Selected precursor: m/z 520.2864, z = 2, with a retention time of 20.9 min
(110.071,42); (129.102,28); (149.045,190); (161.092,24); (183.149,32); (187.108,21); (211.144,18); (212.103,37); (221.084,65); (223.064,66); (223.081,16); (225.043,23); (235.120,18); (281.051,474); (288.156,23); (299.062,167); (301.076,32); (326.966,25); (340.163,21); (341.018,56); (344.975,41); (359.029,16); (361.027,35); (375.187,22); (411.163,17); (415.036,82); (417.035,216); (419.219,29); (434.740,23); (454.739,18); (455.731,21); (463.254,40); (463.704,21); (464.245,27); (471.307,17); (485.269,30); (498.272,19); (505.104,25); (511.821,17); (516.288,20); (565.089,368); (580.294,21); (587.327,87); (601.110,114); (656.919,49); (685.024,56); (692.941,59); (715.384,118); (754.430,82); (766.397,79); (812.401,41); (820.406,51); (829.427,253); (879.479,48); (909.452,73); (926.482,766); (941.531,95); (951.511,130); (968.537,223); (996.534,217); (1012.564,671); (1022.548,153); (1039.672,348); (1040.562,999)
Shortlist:
- LPNQARAQAA, probability 99%
Calculated monoisotopic mass: 1038.5570 Da | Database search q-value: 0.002 | Source protein: Polypyrimidine tract-binding protein 3 (PTBP3, O95758) | Neutral mass: 1038.558 Da
Matched peaks: 161.092 [y2] | 183.149 [a2] | 211.144 [b2] | 340.163 [int(PNQ)] | 516.288 [y5] | 587.327 [y6] | 715.384 [y7] | 812.401 [y8-NH3] | 829.427 [y8] | 879.479 [b8] | 909.452 [y9-NH3] | 926.482 [y9]

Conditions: Taxonomy: Homo sapiens. The sample: material: primary tumor tissue (colon); clinical group: colorectal adenocarcinoma; extract: HLA class I peptides (W6/32 immunoprecipitation). Digestion: none; peptides measured without protease treatment. The instrument in this experiment was Orbitrap Ascend.